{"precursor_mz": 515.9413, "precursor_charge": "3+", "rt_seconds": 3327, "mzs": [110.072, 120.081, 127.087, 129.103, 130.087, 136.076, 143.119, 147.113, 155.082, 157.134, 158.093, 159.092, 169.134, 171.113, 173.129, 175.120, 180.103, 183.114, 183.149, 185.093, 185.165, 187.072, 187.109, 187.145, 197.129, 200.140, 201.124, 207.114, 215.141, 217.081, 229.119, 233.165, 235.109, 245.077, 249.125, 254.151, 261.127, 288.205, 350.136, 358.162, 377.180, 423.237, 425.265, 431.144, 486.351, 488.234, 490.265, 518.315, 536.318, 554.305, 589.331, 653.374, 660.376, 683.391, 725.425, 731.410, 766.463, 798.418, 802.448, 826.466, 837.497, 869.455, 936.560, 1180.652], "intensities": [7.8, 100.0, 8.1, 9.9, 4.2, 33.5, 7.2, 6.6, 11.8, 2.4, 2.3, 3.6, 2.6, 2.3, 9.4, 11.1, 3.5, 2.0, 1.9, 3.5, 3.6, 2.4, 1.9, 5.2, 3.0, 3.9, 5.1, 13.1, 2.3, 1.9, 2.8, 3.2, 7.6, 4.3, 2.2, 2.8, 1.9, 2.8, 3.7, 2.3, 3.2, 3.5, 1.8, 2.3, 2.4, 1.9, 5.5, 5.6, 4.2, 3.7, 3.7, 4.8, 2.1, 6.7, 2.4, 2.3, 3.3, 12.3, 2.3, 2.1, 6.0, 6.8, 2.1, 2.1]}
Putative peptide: ISDTALVDAAVLSDR
Assignment confidence: 90%
Chemical formula: C65H112N18O25 | Measured neutral mass: 1544.802 Da | Order taken from the database: I1-S2, D3-A5, L6-D8, S13-D14
Fragment ions: {"y1-NH3": 158.09, "a2": 173.13, "y1": 175.12, "b2-H2O": 183.11, "b2": 201.12, "y3": 377.18, "b5": 488.23, "y4": 490.27, "y5": 589.33, "y6": 660.38, "y7": 731.41}
Looks chimeric with: GPVIDEVALVEHLR (3+, m/z 516.29): b2 155.08, b3 254.15, y2 288.21, y3 425.27, y4 554.31, y5 653.37, y6 766.46, y7 837.50

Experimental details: enzyme=trypsin. Which fragmentation method? HCD.